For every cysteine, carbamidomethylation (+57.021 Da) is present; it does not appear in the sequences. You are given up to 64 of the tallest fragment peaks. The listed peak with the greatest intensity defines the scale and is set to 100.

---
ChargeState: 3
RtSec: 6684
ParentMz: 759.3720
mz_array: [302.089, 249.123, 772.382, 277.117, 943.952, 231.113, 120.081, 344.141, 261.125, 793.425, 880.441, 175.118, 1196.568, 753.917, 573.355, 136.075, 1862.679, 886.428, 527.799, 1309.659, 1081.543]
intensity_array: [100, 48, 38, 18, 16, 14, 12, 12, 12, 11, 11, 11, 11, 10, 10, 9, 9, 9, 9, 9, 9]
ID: EFLDDLPHLDSNSGYWLVR - 99%
Modifications: none
Molecular formula: C104H150N26O32
Precursor mass error: +1.4 ppm
From protein: Uncharacterized protein (BSQ49_04905, A0A3Q8C996)
Organism: Liquorilactobacillus hordei
Peak labels:
F immonium: 120.081
Y immonium: 136.075
y1: 175.118
a2: 249.123
b2: 277.117
internal-LDD: 344.141
y4: 573.355
y13^2+: 772.382
y6: 793.425
y15^2+: 886.428
y16^2+: 943.952
y9: 1081.543
y10: 1196.568
y11: 1309.659

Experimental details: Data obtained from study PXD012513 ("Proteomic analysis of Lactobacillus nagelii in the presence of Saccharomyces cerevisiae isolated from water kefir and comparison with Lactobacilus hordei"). Label-free proteomics of water kefir lactic acid bacteria (Lactobacillus nagelii and Lactobacillus hordei) grown alone or in co-culture with Saccharomyces cerevisiae, to predict metabolic exchange between bacteria and yeast. Cultures were grown in water kefir medium for 10 h in triplicate; this dataset holds a single-culture L. hordei run. Conditions of this sample: organism: Liquorilactobacillus hordei; strain: TMW 1.1822; material: whole culture cells; treatment: none (single culture); time: 10 hour; medium: water kefir medium. The sample was digested using trypsin. Spectra were acquired by HCD fragmentation; the instrument was Q Exactive HF.